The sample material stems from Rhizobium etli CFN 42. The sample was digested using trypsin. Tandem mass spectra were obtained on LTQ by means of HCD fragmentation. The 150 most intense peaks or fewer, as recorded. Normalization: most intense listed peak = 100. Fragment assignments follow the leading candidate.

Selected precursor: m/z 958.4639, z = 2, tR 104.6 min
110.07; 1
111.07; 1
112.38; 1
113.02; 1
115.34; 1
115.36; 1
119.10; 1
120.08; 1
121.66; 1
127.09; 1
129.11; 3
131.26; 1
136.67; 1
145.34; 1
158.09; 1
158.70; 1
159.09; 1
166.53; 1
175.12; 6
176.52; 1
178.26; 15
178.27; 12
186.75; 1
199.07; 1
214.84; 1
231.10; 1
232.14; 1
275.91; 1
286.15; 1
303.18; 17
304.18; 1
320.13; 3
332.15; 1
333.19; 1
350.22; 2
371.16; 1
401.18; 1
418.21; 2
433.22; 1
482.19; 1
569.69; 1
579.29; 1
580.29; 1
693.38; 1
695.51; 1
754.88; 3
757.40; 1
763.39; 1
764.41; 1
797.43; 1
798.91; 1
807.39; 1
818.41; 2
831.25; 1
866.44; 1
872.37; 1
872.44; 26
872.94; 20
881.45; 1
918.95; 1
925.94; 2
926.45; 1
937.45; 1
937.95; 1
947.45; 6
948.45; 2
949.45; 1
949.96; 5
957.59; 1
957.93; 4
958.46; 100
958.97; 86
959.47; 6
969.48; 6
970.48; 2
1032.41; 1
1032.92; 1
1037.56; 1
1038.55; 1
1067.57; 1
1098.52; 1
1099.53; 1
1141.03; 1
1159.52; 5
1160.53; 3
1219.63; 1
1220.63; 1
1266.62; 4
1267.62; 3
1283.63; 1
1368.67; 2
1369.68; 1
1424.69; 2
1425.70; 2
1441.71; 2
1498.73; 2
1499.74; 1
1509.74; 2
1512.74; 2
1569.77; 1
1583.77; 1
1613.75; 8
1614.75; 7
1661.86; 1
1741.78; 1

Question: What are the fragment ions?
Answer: 175.12 y1, 303.18 y3, 418.21 y4, 818.41 y8, 947.45 y9, 1159.52 y11, 763.39 y14²⁺, 798.91 y15²⁺, 872.44 y16²⁺, 320.13 b3, 757.40 b7, 969.48 b9, 1098.52 b10, 1498.73 b14, 1613.75 b15, 807.39 b15²⁺, 158.09 y1-NH3, 286.15 y3-NH3, 401.18 y4-NH3, 754.88 y14-NH3²⁺, 949.96 p-NH3²⁺, 958.46 p²⁺, 120.08 imm(F), 304.18 y3 isotope, 872.94 y16²⁺ isotope, 948.45 y9 isotope, 949.45 y9 2nd isotope, 958.97 p²⁺ isotope, 959.47 p²⁺ 2nd isotope, 970.48 b9 isotope, 1099.53 b10 isotope, 1160.53 y11 isotope, 1499.74 b14 isotope, 1614.75 b15 isotope

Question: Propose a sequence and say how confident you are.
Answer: GDFAPLRPDEASLEDGAR [firm, 99%]

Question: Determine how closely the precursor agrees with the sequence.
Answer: Expected m/z 958.4609; deviation +3.2 ppm.

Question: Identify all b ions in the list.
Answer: b3, b7, b9, b10, b14 and b15.

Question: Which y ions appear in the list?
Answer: y1, y3, y4, y8, y9, y11, y14, y15 and y16.

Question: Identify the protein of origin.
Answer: Anhydro-N-acetylmuramic acid kinase (anmK, Q2K7Z9), residues 253 to 270.